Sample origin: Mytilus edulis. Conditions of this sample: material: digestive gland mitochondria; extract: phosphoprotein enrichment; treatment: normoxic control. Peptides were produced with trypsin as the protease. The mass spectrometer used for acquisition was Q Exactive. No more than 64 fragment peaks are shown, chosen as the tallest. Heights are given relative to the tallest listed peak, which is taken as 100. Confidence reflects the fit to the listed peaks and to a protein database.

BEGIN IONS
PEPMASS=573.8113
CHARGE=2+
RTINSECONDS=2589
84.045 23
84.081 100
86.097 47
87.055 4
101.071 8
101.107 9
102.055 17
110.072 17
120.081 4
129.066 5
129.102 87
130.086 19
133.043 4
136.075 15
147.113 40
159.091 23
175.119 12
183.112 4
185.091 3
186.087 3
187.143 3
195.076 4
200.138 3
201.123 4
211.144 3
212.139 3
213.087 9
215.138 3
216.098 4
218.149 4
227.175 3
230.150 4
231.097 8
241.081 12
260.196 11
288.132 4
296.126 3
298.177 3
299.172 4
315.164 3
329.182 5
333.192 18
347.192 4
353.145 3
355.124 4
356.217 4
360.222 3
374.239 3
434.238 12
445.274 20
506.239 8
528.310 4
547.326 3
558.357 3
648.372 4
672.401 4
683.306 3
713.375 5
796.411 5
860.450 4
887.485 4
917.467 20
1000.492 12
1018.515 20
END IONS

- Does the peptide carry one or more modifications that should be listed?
  None to report.

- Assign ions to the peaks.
    147.113 y1
  333.192 y2
  434.238 y3
  547.326 y4
  648.372 y5
  860.450 y7
  917.467 y8
  1018.515 y9
  230.150 b2
  713.375 b7
  129.102 y1-H2O
  130.086 y1-NH3
  212.139 b2-H2O
  796.411 b8-H2O
  101.107 a1
  84.081 Imm-K-NH3
  86.097 Imm-L/I
  159.091 Imm-W

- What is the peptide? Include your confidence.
    KTGPDTITWK [near certain, 99%]

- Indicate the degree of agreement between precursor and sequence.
  A theoretical m/z of 573.8113 puts the error at 0.0 ppm.

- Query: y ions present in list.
  y1, y2, y3, y4, y5, y7, y8 and y9.